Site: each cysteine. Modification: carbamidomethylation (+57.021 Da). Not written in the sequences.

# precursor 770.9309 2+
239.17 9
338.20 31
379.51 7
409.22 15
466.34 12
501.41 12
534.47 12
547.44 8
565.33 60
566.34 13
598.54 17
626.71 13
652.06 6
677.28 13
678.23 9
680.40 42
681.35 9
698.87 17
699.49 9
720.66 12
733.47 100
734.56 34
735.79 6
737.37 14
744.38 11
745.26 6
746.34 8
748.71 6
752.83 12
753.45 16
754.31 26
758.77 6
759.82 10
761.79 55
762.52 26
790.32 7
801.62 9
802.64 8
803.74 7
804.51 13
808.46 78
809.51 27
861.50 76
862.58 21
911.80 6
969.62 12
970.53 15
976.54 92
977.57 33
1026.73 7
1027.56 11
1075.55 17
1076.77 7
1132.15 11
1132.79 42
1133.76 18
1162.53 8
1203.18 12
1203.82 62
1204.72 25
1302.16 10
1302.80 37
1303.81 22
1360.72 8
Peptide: THVAGVDGAPASVVVR(+6), 0.99
Chemical formula: C60[13C]6H111N21O21; Matched intensity: 73%; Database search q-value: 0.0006; Order not fixed by the main ion series: P10-V13
Ion assignments:
239.17 9 <b2>
338.20 31 <b3>
379.51 7 <none>
409.22 15 <b4>
466.34 12 <b5>
501.41 12 <none>
534.47 12 <none>
547.44 8 <y5-H2O or b6-H2O>
565.33 60 <b6 or y5>
566.34 13 <none>
598.54 17 <none>
626.71 13 <none>
652.06 6 <y14(2+)>
677.28 13 <none>
678.23 9 <none>
680.40 42 <b7>
681.35 9 <b7 13C>
698.87 17 <none>
699.49 9 <none>
720.66 12 <y15(2+)>
733.47 100 <y7>
734.56 34 <y7 13C>
735.79 6 <none>
737.37 14 <b8>
744.38 11 <none>
745.26 6 <none>
746.34 8 <none>
748.71 6 <none>
752.83 12 <none>
753.45 16 <none>
754.31 26 <none>
758.77 6 <none>
759.82 10 <none>
761.79 55 <prec-H2O(2+)>
762.52 26 <none>
790.32 7 <b9-H2O>
801.62 9 <none>
802.64 8 <none>
803.74 7 <none>
804.51 13 <y8>
808.46 78 <b9>
809.51 27 <b9 13C>
861.50 76 <y9>
862.58 21 <y9 13C>
911.80 6 <none>
969.62 12 <none>
970.53 15 <none>
976.54 92 <y10>
977.57 33 <y10 13C>
1026.73 7 <none>
1027.56 11 <none>
1075.55 17 <y11>
1076.77 7 <none>
1132.15 11 <none>
1132.79 42 <y12>
1133.76 18 <y12 13C>
1162.53 8 <b13>
1203.18 12 <none>
1203.82 62 <y13>
1204.72 25 <y13 13C>
1302.16 10 <none>
1302.80 37 <y14>
1303.81 22 <y14 13C>
1360.72 8 <b15>

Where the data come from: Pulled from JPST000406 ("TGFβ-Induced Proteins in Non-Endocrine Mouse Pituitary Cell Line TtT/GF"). Species of origin: Mus musculus. Experimental condition: strain: TtT/GF; material: cultured cells; silac mix: vehicle (light) and TGFβ (heavy); fraction: fraction 14. Digestion enzyme: trypsin. The instrument used was LTQ Orbitrap. Fragment m/z values are accurate only to about 0.5.